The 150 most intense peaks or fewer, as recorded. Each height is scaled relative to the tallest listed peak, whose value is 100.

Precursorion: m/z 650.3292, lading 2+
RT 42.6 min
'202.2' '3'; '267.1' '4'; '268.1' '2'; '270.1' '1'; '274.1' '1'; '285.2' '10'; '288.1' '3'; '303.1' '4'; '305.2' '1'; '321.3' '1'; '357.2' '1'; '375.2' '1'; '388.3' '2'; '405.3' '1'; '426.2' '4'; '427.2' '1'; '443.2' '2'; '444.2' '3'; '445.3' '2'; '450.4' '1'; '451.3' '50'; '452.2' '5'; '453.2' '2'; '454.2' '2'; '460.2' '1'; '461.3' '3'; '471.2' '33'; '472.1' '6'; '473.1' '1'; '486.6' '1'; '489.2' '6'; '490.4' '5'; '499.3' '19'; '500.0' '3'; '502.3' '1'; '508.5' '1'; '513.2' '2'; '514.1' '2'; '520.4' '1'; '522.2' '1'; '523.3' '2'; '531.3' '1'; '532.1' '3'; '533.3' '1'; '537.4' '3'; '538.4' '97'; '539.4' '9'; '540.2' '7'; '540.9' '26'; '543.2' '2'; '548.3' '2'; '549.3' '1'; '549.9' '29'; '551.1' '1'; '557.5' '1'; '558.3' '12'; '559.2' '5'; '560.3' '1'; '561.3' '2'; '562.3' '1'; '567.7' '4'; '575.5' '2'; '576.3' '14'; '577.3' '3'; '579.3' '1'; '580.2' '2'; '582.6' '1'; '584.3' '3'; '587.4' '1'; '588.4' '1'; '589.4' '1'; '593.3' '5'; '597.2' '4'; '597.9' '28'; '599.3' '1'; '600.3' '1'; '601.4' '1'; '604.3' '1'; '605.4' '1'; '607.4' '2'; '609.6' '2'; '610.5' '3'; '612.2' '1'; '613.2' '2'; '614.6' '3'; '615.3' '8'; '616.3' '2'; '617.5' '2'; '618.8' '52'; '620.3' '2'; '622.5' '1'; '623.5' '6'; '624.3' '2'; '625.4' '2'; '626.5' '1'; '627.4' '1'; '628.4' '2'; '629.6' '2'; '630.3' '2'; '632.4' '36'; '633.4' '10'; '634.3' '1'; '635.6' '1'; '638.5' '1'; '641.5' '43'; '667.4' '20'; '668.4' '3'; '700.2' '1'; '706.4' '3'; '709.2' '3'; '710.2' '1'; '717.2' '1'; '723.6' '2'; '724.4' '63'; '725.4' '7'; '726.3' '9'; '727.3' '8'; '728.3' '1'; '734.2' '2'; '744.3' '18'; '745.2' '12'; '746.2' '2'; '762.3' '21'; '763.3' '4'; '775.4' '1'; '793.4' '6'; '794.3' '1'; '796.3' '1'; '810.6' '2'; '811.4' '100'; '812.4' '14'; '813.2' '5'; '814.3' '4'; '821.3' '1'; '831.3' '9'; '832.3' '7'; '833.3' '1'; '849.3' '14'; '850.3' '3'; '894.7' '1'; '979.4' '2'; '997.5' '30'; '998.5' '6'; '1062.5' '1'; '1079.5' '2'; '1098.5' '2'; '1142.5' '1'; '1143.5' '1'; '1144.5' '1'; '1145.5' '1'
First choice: NSTWSGESK[+304.2071]
Chance of being right: 99%
PTMs: a TMTpro tag on K9 | Elemental formula: C49[13C]7H87N13[15N]2O20 | Theoretical neutral mass: 1298.6427 Da | Error: +0.9 ppm | Matched intensity: 65% | Cleavages seen: 8 of 8 | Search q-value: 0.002 | Order not shown by the fragments: none
Fragment ions:
811.4 → y(5)
538.4 → y(2)
724.4 → y(4)
451.3 → y(1)
641.5 → precursor-H2O^2
471.2 → b(4)-H2O
997.5 → y(6)
549.9 → y(7)^2
540.9 → y(7)-H2O^2
762.3 → b(7)
667.4 → y(3)
499.3 → y(6)^2
744.3 → b(7)-H2O
812.4 → y(5)+i
576.3 → b(5)
849.3 → b(8)
558.3 → b(5)-H2O
285.2 → b(3)-H2O
831.3 → b(8)-H2O
539.4 → y(2)+i
615.3 → b(6)-H2O
725.4 → y(4)+i
489.2 → b(4)
793.4 → y(5)-H2O
998.5 → y(6)+i
593.3 → y(8)^2
452.2 → y(1)+i
763.3 → b(7)+i
303.1 → b(3)
202.2 → b(2)
668.4 → y(3)+i
577.3 → b(5)+i
706.4 → y(4)-H2O
850.3 → b(8)+i
794.3 → y(5)-H2O+i

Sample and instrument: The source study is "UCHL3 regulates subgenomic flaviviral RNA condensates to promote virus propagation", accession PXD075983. Organism of origin: Homo sapiens. Sample details: strain: HEK293; material: streptavidin pulldown of cell lysate; extract: biotinylated proteins (BASU proximity labelling, streptavidin enrichment); mixed conditions: ZIKV sfRNA-BoxB or control RNA motif, Zika virus or mock infection. Digestion of the proteins employed trypsin. The peptide ions were fragmented by CID; the mass spectrometer was Q Exactive HF. Fragment masses are of low resolution, good to about 0.5 m/z.